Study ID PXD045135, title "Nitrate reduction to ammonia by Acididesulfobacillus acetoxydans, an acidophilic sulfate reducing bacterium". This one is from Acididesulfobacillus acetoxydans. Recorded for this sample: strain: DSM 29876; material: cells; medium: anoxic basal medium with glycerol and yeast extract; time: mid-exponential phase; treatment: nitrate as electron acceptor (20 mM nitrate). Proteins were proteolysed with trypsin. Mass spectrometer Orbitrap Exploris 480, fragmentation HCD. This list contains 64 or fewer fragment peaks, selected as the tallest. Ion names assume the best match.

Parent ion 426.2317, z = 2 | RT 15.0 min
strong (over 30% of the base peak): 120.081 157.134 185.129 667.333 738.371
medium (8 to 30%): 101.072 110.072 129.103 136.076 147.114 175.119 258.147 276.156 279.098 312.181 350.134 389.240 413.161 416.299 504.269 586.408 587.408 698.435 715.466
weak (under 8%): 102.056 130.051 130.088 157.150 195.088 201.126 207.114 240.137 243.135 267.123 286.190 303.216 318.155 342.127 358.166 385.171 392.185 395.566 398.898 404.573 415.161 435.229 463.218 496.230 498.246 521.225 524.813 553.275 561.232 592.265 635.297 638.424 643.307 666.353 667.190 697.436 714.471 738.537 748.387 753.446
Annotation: y1 147.11, y2 276.16, y3 389.24, y4 504.27, y5 667.33, y6 738.37, b2 185.13, b4 463.22, y1-H2O 129.10, y1-NH3 130.09, y2-H2O 258.15, a2 157.13, a4 435.23, int(IE) 243.14, int(YD) 279.10, int(AYD) 350.13, int(YDI) 392.19, int(YDIE) 521.23, Imm-E 102.06, Imm-Y 136.08
Best match: LAYDIEK (0.99)
PTMs: none
Chemical formula: C39H62N8O13
Calculated monoisotopic mass: 850.4436 Da
Error: +6.1 ppm
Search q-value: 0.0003
Organism: Acididesulfobacillus acetoxydans
Precursor neutral mass: 850.449 Da
Order not fixed by the main ion series: none
Probable second peptide in the scan: HGM(+15.99)AFQGLLKR, charge 3, m/z 425.23; its peaks: y1 175.12, b2 195.09, y2 303.22, b3 342.13, b4 413.16, y3 416.30, y5 586.41, y6 714.47